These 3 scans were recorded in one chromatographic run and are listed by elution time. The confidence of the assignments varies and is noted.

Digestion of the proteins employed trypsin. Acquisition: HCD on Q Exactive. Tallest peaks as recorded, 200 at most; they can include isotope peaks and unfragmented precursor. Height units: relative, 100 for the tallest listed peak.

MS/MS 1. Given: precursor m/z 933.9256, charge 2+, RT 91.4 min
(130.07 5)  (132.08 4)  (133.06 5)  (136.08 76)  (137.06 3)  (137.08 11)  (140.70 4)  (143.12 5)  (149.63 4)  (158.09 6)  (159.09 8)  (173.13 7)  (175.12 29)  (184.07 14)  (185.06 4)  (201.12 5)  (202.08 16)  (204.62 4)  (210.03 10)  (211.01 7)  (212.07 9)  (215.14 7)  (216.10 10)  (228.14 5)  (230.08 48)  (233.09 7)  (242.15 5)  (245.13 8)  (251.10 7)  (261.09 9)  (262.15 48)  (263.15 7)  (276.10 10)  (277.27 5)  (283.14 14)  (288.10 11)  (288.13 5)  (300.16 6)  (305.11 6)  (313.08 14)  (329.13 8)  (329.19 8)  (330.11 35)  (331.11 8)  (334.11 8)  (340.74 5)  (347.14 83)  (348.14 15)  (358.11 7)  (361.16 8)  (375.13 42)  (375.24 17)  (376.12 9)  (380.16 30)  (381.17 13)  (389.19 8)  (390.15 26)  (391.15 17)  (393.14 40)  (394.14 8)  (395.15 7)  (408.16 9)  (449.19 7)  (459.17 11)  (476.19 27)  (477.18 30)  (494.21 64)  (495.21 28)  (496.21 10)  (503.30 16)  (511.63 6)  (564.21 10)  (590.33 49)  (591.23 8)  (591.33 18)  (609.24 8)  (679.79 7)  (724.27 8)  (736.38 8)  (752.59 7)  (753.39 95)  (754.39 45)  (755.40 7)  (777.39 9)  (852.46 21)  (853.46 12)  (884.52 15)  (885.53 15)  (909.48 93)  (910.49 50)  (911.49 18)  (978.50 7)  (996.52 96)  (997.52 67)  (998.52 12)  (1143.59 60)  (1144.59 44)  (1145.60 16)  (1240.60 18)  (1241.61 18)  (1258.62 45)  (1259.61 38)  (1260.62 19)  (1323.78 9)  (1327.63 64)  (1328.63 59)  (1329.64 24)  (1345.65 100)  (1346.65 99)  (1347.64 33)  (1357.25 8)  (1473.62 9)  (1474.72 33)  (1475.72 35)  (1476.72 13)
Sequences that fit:
- NDYFS(-h2o)DFSGVYSQISR 0.45
- NDYFSD(-h2o)FSGVYSQISR 0.40
The peaks do not settle the modification site.
Identified fragments for the first candidate: 136.08 [imm Y], 137.08 [imm Y M+1], 158.09 [y1-NH3], 173.13 [internal IS-CO], 175.12 [y1], 185.06 [internal S(-h2o)D], 201.12 [internal IS], 202.08 [a2], 212.07 [b2-H2O], 216.10 [internal SQ], 230.08 [b2], 233.09 [internal YS-H2O], 242.15 [internal QI], 245.13 [y2-NH3], 251.10 [internal YS], 262.15 [y2], 263.15 [y2 M+1], 329.19 [internal SQI], 375.13 [b3-H2O], 375.24 [y3], 376.12 [b3-NH3], 380.16 [internal YFS(-h2o)], 381.17 [internal YFS(-h2o) M+1], 393.14 [b3], 394.14 [b3 M+1], 503.30 [y4], 590.33 [y5], 591.23 [b5-H2O], 591.33 [y5 M+1], 724.27 [b6], 753.39 [y6], 754.39 [y6 M+1], 755.40 [y6 M+2], 852.46 [y7], 853.46 [y7 M+1], 909.48 [y8], 910.49 [y8 M+1], 911.49 [y8 M+2], 978.50 [y9-H2O], 996.52 [y9], 997.52 [y9 M+1], 998.52 [y9 M+2], 1143.59 [y10], 1144.59 [y10 M+1], 1240.60 [y11-H2O], 1241.61 [y11-H2O M+1], 1258.62 [y11], 1259.61 [y11 M+1], 1260.62 [y11 M+2], 1327.63 [y12], 1328.63 [y12 M+1], 1329.64 [y12 M+2], 1474.72 [y13], 1475.72 [y13 M+1], 1476.72 [y13 M+2]

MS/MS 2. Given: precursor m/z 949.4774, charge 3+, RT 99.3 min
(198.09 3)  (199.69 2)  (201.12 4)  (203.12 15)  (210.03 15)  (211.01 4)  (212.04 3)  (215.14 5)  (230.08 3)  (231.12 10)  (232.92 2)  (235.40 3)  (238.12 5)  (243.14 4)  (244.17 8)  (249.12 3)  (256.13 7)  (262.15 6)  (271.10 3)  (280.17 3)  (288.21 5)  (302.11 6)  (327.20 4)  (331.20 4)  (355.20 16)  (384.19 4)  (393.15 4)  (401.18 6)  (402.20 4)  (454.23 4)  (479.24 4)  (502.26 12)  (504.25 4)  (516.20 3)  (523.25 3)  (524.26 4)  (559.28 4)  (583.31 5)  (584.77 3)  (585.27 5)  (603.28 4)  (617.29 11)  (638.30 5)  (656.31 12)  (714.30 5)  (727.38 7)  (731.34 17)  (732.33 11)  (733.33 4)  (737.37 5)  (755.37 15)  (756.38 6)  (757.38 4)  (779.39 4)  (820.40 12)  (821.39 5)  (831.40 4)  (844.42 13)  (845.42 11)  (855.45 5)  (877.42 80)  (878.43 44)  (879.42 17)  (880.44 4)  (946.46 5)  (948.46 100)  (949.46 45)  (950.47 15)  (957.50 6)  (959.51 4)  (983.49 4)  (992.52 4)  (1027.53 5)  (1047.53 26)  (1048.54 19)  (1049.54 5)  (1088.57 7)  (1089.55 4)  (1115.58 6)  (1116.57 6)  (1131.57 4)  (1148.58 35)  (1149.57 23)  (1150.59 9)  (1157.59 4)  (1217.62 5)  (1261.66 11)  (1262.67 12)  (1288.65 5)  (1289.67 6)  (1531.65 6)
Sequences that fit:
- VDWPSAVVEGGSSGSGLLTVAGD(-h2o)GSYQLR 0.30
- VDWPSAVVEGGSSGSGLLTVAGDGS(-h2o)YQLR 0.10
The peaks do not settle the modification site.
Identified fragments for the first candidate: 238.12 [internal PSA-H2O], 256.13 [internal PSA], 288.21 [y2], 355.20 [internal PSAV], 401.18 [b3], 583.31 [internal PSAVVE], 585.27 [b5], 638.30 [b6-H2O], 656.31 [b6], 727.38 [a7], 737.37 [b7-H2O], 755.37 [b7], 756.38 [b7 M+1], 757.38 [b7 M+2], 820.40 [y7], 821.39 [y7 M+1], 877.42 [y8], 878.43 [y8 M+1], 983.49 [b9], 1047.53 [y10], 1048.54 [y10 M+1], 1049.54 [y10 M+2], 1131.57 [y24(2+)], 1148.58 [y11], 1149.57 [y11 M+1], 1150.59 [y11 M+2], 1261.66 [y12], 1262.67 [y12 M+1]

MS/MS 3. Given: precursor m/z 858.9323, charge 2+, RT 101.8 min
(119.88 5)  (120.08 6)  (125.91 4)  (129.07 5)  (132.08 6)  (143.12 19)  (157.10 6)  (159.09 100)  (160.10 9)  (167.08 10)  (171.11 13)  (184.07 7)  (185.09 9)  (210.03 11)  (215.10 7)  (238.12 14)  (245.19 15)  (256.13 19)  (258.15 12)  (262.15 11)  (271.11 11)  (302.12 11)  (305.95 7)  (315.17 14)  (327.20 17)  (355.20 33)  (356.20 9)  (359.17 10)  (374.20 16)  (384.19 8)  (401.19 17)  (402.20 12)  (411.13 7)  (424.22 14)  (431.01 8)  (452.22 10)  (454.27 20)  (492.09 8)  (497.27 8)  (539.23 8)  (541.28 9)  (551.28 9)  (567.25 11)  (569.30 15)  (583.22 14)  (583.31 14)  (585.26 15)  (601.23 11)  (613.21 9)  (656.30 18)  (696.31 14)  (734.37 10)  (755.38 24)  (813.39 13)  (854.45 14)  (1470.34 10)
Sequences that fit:
- VDWPSAVVEGGSSGSGLL 0.90
Intensity explained: 50% | Order not shown by the fragments: V1-D2, P4-S5, G10-G16
Identified fragments: 159.09 [imm W], 160.10 [imm W M+1], 215.10 [b2], 238.12 [internal PSA-H2O], 245.19 [y2], 256.13 [internal PSA], 258.15 [internal SAV], 315.17 [internal GSGL], 355.20 [internal PSAV], 356.20 [internal PSAV M+1], 401.19 [b3], 454.27 [internal PSAVV], 567.25 [b5-H2O], 583.31 [internal PSAVVE], 585.26 [b5], 656.30 [b6], 734.37 [y9], 755.38 [b7], 854.45 [b8]